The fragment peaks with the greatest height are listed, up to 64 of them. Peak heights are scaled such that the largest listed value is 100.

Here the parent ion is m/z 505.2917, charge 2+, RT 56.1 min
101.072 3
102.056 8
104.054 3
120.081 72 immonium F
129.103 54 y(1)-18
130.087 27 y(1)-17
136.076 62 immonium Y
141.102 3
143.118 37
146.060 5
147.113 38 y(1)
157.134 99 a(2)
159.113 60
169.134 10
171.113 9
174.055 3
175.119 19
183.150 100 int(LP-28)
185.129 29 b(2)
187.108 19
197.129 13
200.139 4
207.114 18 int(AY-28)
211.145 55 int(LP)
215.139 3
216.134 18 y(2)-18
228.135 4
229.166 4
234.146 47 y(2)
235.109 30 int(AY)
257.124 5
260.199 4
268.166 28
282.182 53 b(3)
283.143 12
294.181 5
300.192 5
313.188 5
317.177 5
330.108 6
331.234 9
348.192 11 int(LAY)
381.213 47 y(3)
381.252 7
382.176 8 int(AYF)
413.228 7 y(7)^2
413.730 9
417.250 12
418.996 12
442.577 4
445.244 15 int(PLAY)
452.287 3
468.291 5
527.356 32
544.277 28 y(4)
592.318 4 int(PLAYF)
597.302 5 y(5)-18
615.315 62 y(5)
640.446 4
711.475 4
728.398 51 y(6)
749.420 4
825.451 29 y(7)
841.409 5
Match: ALPLAYFSK
ID confidence: 0.99
Monoisotopic mass: 1008.5644 Da
Intensity explained: 71%
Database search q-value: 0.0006
Source protein: ABC transporter ATP-binding protein/permease (TPE_0881, S5ZLC2)
Position in protein: 101-109
Precursor neutral mass: 1008.569 Da
Probable co-eluting peptide: TVVAIPVALK/2 at m/z 505.84, with y(2) 260.20, b(3) 300.19, y(3) 331.23, y(5) 527.36, y(7) 711.48

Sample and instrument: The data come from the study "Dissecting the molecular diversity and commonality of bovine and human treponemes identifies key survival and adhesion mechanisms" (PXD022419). Experimental condition: organism: Treponema sp. T19; material: cell pellet. The protease used was trypsin. For these measurements the instrument was Q Exactive.